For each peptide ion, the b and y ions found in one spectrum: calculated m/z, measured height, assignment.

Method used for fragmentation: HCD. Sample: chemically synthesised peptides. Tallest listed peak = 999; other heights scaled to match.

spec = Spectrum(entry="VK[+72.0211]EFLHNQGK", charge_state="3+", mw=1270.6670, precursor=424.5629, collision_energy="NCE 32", msms=[(147.1128, 284, "y1"), (204.1343, 240, "y2"), (292.1510, 244, "y5 2+"), (300.1918, 283, "b2"), (332.1928, 104, "y3"), (348.6930, 63, "y6 2+"), (413.7265, 22, "b6 2+"), (422.2272, 149, "y7 2+"), (429.2344, 154, "b3"), (446.2358, 368, "y4"), (470.7480, 28, "b7 2+"), (486.7485, 353, "y8 2+"), (534.7773, 6, "b8 2+"), (563.2880, 12, "b9 2+"), (576.3028, 79, "b4"), (583.2947, 391, "y5"), (586.8066, 999, "y9 2+"), (689.3868, 15, "b5"), (696.3787, 210, "y6"), (843.4471, 292, "y7"), (940.4887, 2, "b7"), (972.4897, 77, "y8")])

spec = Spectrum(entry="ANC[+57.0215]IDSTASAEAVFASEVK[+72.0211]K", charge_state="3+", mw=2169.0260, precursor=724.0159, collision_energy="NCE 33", msms=[(147.1128, 352, "y1"), (186.0873, 966, "b2"), (347.2289, 529, "y2"), (446.2973, 251, "y3"), (575.3399, 306, "y4"), (662.3719, 496, "y5"), (733.4091, 644, "y6"), (880.4775, 999, "y7"), (979.5459, 668, "y8"), (1050.5830, 151, "y9"), (1179.6256, 88, "y10")])

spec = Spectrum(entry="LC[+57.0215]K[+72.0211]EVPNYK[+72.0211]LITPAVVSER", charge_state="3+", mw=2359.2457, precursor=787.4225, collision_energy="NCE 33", msms=[(175.1190, 305, "y1"), (304.1616, 31, "y2"), (379.2138, 147, "y7 2+"), (391.1936, 67, "y3"), (429.7376, 26, "y8 2+"), (490.2620, 110, "y4"), (589.3304, 83, "y5"), (660.3675, 105, "y6"), (724.4114, 79, "y12 2+"), (757.4203, 999, "y7"), (858.4680, 708, "y8"), (971.5520, 710, "y9"), (1084.6361, 637, "y10"), (1284.7522, 125, "y11"), (1447.8156, 30, "y12")])

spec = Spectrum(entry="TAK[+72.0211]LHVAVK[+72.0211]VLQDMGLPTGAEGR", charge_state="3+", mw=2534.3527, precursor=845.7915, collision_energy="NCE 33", msms=[(175.1190, 223, "y1"), (232.1404, 109, "y2"), (344.1747, 106, "y7 2+"), (489.2416, 99, "y5"), (546.8242, 290, "b9 2+"), (590.2892, 74, "y6"), (596.3585, 93, "b10 2+"), (623.3511, 99, "b5"), (687.3420, 999, "y7"), (722.4196, 146, "b6"), (793.4567, 134, "b7"), (800.4261, 104, "y8"), (857.4476, 411, "y9"), (892.5251, 267, "b8"), (988.4880, 226, "y10"), (1092.6411, 257, "b9"), (1103.5150, 303, "y11"), (1191.7096, 269, "b10"), (1231.5736, 160, "y12"), (1344.6576, 80, "y13"), (1547.8792, 39, "b13")])

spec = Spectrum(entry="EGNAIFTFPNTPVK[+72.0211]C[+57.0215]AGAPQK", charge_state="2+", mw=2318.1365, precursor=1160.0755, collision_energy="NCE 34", msms=[(187.0713, 175, "b2"), (301.1143, 527, "b3"), (372.1514, 865, "b4"), (372.2242, 999, "y3"), (571.3198, 209, "y6"), (733.3515, 179, "b7"), (794.9039, 192, "b14 2+")])

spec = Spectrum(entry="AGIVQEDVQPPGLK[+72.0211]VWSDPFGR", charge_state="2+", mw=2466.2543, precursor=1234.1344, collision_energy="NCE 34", msms=[(129.0659, 20, "b2"), (175.1190, 225, "y1"), (232.1404, 37, "y2"), (242.1499, 234, "b3"), (341.2183, 110, "b4"), (469.2769, 66, "b5"), (476.2616, 999, "y4"), (591.2885, 37, "y5"), (598.3195, 50, "b6"), (667.3486, 28, "y11 2+"), (678.3206, 42, "y6"), (713.3464, 87, "b7"), (764.4014, 36, "y13 2+"), (812.4149, 51, "b8"), (864.3999, 109, "y7"), (963.4683, 71, "y8"), (1163.5844, 37, "y9"), (1333.6899, 101, "y11"), (1430.7427, 97, "y12"), (1527.7954, 723, "y13"), (1655.8540, 86, "y14"), (1754.9225, 33, "y15")])

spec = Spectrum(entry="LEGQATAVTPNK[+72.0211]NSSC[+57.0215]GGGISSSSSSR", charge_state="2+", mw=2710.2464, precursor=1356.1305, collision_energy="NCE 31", msms=[(175.1190, 219, "y1"), (243.1339, 33, "b2"), (262.1510, 147, "y2"), (349.1830, 172, "y3"), (436.2150, 192, "y4"), (499.2511, 235, "b5"), (523.2471, 275, "y5"), (600.2988, 77, "b6"), (610.2791, 86, "y6"), (671.3359, 124, "b7"), (697.3111, 999, "y7"), (770.4043, 503, "b8"), (810.3952, 79, "y8"), (867.4166, 57, "y9"), (871.4520, 68, "b9"), (924.4381, 48, "y10"), (981.4596, 388, "y11")])

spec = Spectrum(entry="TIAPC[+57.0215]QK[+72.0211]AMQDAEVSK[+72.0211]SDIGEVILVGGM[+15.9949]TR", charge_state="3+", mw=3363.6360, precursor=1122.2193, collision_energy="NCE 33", msms=[(175.1190, 91, "y1"), (215.1390, 166, "b2"), (276.1666, 62, "y2"), (286.1761, 90, "b3"), (383.2289, 20, "b4"), (423.2020, 25, "y3"), (480.2235, 140, "y4"), (481.2786, 24, "y9 2+"), (537.2449, 999, "y5"), (636.3134, 345, "y6"), (749.3975, 415, "y7"), (862.4815, 368, "y8"), (961.5499, 185, "y9"), (1090.5925, 116, "y10"), (1147.6140, 608, "y11"), (1260.6980, 113, "y12"), (1375.7250, 122, "y13"), (1462.7570, 195, "y14"), (1662.8730, 49, "y15"), (1749.9052, 58, "y16")])

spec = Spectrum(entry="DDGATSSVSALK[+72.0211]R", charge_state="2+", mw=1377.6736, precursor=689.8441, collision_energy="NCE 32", msms=[(175.1190, 999, "y1"), (231.0612, 165, "b2"), (288.0826, 603, "b3"), (359.1198, 141, "b4"), (375.2350, 139, "y2"), (488.3191, 50, "y3"), (547.1995, 22, "b6"), (559.3562, 77, "y4"), (632.3306, 24, "y12 2+"), (646.3882, 458, "y5"), (745.4567, 306, "y6"), (832.4887, 278, "y7"), (919.5207, 530, "y8"), (1004.4531, 57, "b11"), (1020.5684, 309, "y9"), (1091.6055, 38, "y10"), (1148.6270, 113, "y11")])

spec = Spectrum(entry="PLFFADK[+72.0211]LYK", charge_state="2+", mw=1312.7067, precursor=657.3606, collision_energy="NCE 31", msms=[(147.1128, 118, "y1"), (211.1441, 999, "b2"), (310.1761, 182, "y2"), (358.2125, 243, "b3"), (423.2602, 118, "y3"), (446.2342, 7, "b7 2+"), (478.7580, 8, "y7 2+"), (505.2809, 41, "b4"), (552.2922, 17, "y8 2+"), (584.3079, 10, "b9 2+"), (623.3763, 135, "y4"), (691.3450, 23, "b6"), (738.4033, 160, "y5"), (809.4404, 279, "y6"), (891.4611, 35, "b7"), (956.5088, 511, "y7"), (1004.5452, 15, "b8"), (1103.5771, 928, "y8"), (1216.6613, 216, "y9")])

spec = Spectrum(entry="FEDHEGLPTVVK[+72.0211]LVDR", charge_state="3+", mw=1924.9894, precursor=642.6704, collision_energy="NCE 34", msms=[(175.1190, 495, "y1"), (277.1183, 30, "b2"), (290.1459, 169, "y2"), (351.7109, 85, "y5 2+"), (389.2143, 410, "y3"), (392.1452, 15, "b3"), (401.2451, 82, "y6 2+"), (463.2061, 31, "b8 2+"), (502.2984, 776, "y4"), (513.7300, 30, "b9 2+"), (529.2042, 59, "b4"), (549.8295, 28, "y9 2+"), (563.2642, 15, "b10 2+"), (658.2467, 122, "b5"), (702.4145, 999, "y5"), (715.2682, 220, "b6"), (801.4828, 861, "y6"), (828.3522, 875, "b7"), (900.5513, 249, "y7"), (1001.5990, 114, "y8"), (1026.4528, 151, "b9"), (1098.6517, 53, "y9"), (1125.5211, 130, "b10"), (1224.5895, 100, "b11")])

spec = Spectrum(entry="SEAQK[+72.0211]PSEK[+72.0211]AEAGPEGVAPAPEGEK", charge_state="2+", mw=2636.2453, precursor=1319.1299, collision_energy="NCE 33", msms=[(147.1128, 44, "y1"), (217.0819, 285, "b2"), (288.1190, 151, "b3"), (333.1768, 239, "y3"), (416.1776, 162, "b4"), (462.2195, 69, "y4"), (559.2722, 999, "y5"), (616.2937, 178, "b5"), (630.3093, 116, "y6"), (727.3621, 846, "y7"), (798.3992, 538, "y8"), (842.3890, 83, "b15 2+"), (954.4891, 135, "y10"), (1180.5845, 236, "y12"), (1237.6060, 283, "y13"), (1308.6431, 109, "y14"), (1437.6857, 85, "y15"), (1508.7228, 91, "y16")])

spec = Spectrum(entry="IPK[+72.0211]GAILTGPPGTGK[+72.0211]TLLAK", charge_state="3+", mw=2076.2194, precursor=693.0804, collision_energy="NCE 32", msms=[(147.1128, 278, "y1"), (211.1441, 63, "b2"), (218.1499, 198, "y2"), (326.7050, 11, "b6 2+"), (331.2340, 79, "y3"), (373.2445, 9, "y6 2+"), (383.2471, 21, "b7 2+"), (401.7553, 4, "y7 2+"), (411.2602, 113, "b3"), (433.7709, 28, "b8 2+"), (444.3181, 29, "y4"), (452.2791, 45, "y8 2+"), (468.2816, 28, "b4"), (529.3162, 200, "y10 2+"), (539.3188, 381, "b5"), (545.3657, 49, "y5"), (577.8426, 999, "y11 2+"), (606.3533, 42, "y12 2+"), (652.4028, 641, "b6"), (745.4818, 39, "y6"), (765.4869, 187, "b7"), (766.9377, 13, "b15 2+"), (802.5033, 129, "y7"), (866.5346, 44, "b8"), (903.5510, 60, "y8"), (923.5560, 384, "b9"), (930.5457, 14, "b18 2+"), (960.5724, 168, "y9"), (966.0642, 5, "b19 2+"), (1057.6252, 867, "y10"), (1154.6780, 108, "y11"), (1174.6830, 27, "b12"), (1211.6995, 83, "y12"), (1312.7471, 8, "y13"), (1532.8683, 10, "b15")])

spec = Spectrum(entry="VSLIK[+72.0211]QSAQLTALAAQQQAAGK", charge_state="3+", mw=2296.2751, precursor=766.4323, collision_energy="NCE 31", msms=[(147.1128, 204, "y1"), (187.1077, 151, "b2"), (204.1343, 610, "y2"), (275.1714, 468, "y3"), (300.1918, 318, "b3"), (307.1996, 4, "b5 2+"), (346.2085, 397, "y4"), (365.6957, 43, "y7 2+"), (371.2289, 41, "b6 2+"), (401.2143, 112, "y8 2+"), (413.2758, 360, "b4"), (436.7329, 51, "y9 2+"), (450.2635, 110, "b8 2+"), (474.2671, 235, "y5"), (493.2749, 44, "y10 2+"), (514.2928, 124, "b9 2+"), (570.8348, 158, "b10 2+"), (579.3173, 7, "y12 2+"), (602.3256, 324, "y6"), (613.3920, 397, "b5"), (621.3586, 90, "b11 2+"), (635.8593, 6, "y13 2+"), (656.8772, 35, "b12 2+"), (730.3842, 390, "y7"), (741.4505, 192, "b6"), (748.9377, 15, "b14 2+"), (778.9232, 5, "y16 2+"), (801.4213, 999, "y8"), (828.4825, 119, "b7"), (872.4584, 911, "y9"), (899.5197, 271, "b8"), (912.5149, 20, "b17 2+"), (976.5442, 4, "b18 2+"), (985.5425, 434, "y10"), (1027.5782, 236, "b9"), (1047.5813, 7, "b20 2+"), (1056.5796, 331, "y11"), (1099.6106, 2, "y21 2+"), (1140.6624, 87, "b10"), (1157.6273, 256, "y12"), (1241.7100, 35, "b11"), (1270.7114, 64, "y13"), (1312.7471, 14, "b12"), (1398.7699, 10, "y14"), (1425.8312, 7, "b13"), (1556.8391, 26, "y16")])